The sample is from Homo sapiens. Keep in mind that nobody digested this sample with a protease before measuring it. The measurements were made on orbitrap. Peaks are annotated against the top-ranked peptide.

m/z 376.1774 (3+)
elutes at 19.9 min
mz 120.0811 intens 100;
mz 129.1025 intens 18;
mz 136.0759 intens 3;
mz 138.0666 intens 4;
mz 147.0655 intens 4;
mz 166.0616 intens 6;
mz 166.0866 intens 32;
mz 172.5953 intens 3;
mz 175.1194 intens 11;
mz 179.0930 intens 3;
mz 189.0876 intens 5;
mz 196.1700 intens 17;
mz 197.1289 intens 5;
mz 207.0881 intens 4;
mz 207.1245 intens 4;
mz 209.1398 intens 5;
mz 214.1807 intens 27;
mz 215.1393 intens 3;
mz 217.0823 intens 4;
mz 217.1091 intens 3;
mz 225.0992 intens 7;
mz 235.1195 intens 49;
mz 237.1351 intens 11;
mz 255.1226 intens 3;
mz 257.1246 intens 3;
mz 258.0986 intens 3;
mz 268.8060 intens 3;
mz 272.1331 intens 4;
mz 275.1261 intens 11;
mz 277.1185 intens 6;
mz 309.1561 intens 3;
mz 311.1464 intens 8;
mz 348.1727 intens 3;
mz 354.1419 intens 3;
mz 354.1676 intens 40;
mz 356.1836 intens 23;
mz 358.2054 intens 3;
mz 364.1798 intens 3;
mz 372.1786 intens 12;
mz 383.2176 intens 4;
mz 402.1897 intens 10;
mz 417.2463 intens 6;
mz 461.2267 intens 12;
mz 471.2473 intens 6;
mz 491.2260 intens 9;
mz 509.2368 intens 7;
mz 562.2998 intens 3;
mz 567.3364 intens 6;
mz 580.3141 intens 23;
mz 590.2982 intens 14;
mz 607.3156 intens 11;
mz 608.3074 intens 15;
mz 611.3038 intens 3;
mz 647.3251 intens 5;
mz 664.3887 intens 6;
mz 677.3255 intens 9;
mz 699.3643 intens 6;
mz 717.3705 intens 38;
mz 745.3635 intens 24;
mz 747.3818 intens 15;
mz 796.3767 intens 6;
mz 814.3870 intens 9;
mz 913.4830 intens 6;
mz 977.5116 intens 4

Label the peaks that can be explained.
166.0866,y1 +F
235.1195,b2 +HP
372.1786,b3 +H
509.2368,b4 +H
255.1226,b4(2+)
608.3074,b5 +V
745.3635,b6 +H
277.1185,y2-H2O
217.1091,b2-H2O
354.1676,b3-H2O
491.2260,b4-H2O
590.2982,b5-H2O
364.1798,b6-H2O(2+)
814.3870,b7-H2O
207.1245,a2
580.3141,a5
717.3705,a6
189.0876,int. SE-CO
207.0881,int. HS-H2O
209.1398,int. HV-CO
217.0823,int. SE
225.0992,int. HS
237.1351,int. HV
275.1261,int. HH
354.1419,int. HSE
461.2267,int. HVHS
471.2473,int. PHHV
120.0811,imm F

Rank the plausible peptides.
HPHHVHSEF
How sure: very strong
Also possible: none in contention

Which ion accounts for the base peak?
Assignment for m/z 120.0811: imm F, i.e. the immonium ion of phenylalanine.

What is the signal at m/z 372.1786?
The peak at m/z 372.1786 is b3: the first 3 residues (HPH), charge 1+.

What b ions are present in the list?
b2, b3, b4, b5 and b6.